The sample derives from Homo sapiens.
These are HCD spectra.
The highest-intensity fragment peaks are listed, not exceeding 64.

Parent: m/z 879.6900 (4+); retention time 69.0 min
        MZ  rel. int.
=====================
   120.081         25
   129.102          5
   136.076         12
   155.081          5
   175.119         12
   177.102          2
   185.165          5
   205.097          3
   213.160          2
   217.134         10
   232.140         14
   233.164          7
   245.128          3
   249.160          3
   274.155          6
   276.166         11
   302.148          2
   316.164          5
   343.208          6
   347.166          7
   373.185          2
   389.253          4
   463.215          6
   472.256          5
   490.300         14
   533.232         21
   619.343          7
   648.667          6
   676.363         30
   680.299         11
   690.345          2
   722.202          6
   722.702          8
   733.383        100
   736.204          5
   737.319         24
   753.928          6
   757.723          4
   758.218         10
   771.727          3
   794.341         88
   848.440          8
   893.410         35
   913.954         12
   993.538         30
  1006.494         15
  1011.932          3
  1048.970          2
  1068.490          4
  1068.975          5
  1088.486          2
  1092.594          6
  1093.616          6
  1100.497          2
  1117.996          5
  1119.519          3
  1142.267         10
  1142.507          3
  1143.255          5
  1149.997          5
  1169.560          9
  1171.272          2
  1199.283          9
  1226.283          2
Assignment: [Acetyl]-GQGSQKGPHGLRHHSC[Carbamidomethyl]SVVGPFAVLFGGETLTR, 0.90
Modifications: acetylation on the N-terminus and carbamidomethylation on C16
Molecular formula: C153H239N49O45S
Mass error: -9.4 ppm
Organism: Homo sapiens
Matched peaks:
120.081	immonium F
175.119	y1
276.166	y2
302.148	internal GPF
316.164	internal PFA
373.185	internal GPFA
389.253	y3
490.300	y4
619.343	y5
676.363	y6
733.383	y7
757.723	y21+++
993.538	y9
1092.594	y10